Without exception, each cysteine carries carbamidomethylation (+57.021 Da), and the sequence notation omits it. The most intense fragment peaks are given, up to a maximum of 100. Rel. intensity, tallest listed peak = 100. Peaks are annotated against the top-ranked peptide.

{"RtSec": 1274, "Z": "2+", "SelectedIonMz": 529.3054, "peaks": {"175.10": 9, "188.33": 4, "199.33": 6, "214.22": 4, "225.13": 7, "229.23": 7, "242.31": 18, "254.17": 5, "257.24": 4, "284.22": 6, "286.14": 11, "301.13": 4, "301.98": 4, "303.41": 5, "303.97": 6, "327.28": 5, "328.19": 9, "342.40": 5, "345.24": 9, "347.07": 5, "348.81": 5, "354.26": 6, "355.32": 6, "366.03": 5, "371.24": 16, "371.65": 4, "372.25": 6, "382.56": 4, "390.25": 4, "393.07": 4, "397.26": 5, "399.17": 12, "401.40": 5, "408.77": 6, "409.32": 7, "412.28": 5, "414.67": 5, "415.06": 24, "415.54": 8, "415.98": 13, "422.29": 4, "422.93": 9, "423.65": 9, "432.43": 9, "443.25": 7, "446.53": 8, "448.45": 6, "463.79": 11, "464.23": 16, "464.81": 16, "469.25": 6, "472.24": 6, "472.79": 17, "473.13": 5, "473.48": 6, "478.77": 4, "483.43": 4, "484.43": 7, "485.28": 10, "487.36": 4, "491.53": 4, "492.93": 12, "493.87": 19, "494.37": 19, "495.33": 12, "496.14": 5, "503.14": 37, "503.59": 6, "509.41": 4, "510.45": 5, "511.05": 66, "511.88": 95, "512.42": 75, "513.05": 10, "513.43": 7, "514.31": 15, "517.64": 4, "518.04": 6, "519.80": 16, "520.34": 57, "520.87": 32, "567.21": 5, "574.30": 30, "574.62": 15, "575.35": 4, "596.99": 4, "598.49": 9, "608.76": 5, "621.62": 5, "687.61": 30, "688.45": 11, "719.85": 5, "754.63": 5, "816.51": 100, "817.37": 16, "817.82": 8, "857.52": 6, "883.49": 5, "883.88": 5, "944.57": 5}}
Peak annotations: y1 +R 175.10, y3 +KE 432.43, y4 +A 503.14, y5 +A 574.30, y6 +L 687.61, y7 +E 816.51, y8 +Q 944.57, y8(2+) 472.79, b2 +IQ 242.31, b3 +E 371.24, b4 +L 484.43, b7 +AAK 754.63, b8 +E 883.49, y2-18 286.14, y4-18 485.28, b2-17 225.13, b3-17 354.26, a2 214.22, parent-18(2+) 520.34, y6 isotope 688.45, y7 isotope 817.37
Interpretation: IQELAAKER, probability 99%
Share of listed intensity explained: 34%
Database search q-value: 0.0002
Residues the ladder does not order: none

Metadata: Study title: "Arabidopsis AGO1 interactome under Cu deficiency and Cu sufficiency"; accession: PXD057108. The material is from Arabidopsis thaliana. Sample conditions: strain: Col-0; material: seedlings; time: 12 days growth; extract: Strep-Tactin affinity purification of TST-AGO1 complexes. The enzyme used for digestion was trypsin. Instrument: Orbitrap Fusion, CID. Fragments were measured at unit resolution, so match them within 0.5 m/z.